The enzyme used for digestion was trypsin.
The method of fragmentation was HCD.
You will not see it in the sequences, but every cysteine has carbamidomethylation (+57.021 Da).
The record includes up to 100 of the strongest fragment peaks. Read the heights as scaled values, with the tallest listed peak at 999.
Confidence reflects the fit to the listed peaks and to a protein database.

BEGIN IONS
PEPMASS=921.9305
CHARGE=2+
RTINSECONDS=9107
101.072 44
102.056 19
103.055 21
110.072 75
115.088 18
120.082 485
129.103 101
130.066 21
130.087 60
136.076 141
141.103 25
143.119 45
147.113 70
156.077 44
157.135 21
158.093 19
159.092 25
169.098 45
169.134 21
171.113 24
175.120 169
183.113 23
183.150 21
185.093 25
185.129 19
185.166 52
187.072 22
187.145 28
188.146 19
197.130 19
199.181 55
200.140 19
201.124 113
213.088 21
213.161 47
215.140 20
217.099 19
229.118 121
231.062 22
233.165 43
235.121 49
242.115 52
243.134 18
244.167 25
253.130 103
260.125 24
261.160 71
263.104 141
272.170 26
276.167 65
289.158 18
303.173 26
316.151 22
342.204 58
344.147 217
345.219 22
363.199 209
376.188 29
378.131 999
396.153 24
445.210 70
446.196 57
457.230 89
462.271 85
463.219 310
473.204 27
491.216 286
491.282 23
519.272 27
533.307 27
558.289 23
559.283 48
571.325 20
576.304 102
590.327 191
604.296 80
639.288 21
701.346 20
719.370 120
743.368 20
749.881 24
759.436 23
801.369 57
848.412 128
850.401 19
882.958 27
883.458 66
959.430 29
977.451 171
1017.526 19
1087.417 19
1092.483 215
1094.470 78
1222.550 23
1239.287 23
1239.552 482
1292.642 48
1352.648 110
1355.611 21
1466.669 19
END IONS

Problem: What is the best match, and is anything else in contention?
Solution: FDDLIFDEEEGAVSTR
Confidence: 99%
Could also be: -

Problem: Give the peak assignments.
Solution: {"Imm-E": 102.056, "Imm-F": 120.082, "internal-AV-CO": 143.119, "y1-NH3": 158.093, "internal-AV": 171.113, "y1": 175.120, "internal-EG": 187.072, "internal-DL-CO": 201.124, "internal-DL": 229.118, "internal-DD": 231.062, "internal-IF-CO": 233.165, "internal-IF": 261.160, "b2": 263.104, "y2": 276.167, "internal-DLI": 342.204, "internal-DDL": 344.147, "y3": 363.199, "internal-IFD": 376.188, "b3": 378.131, "internal-DDLI": 457.230, "y4": 462.271, "a4": 463.219, "b4-H2O": 473.204, "b4": 491.216, "y5": 533.307, "a5": 576.304, "y6": 590.327, "b5": 604.296, "y7": 719.370, "y8": 848.412, "y9": 977.451, "y10": 1092.483, "y11": 1239.552, "y12": 1352.648}

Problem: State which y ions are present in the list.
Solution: y1, y2, y3, y4, y5, y6, y7, y8, y9, y10, y11 and y12.

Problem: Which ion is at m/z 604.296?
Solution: The identity of the m/z 604.296 peak is b5: the first 5 residues (FDDLI), charge 1+.

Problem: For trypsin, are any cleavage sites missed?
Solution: None present.

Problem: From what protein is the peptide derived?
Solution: Acetyl-coenzyme A thioesterase (ACOT12, Q8WYK0), residues 164 to 179.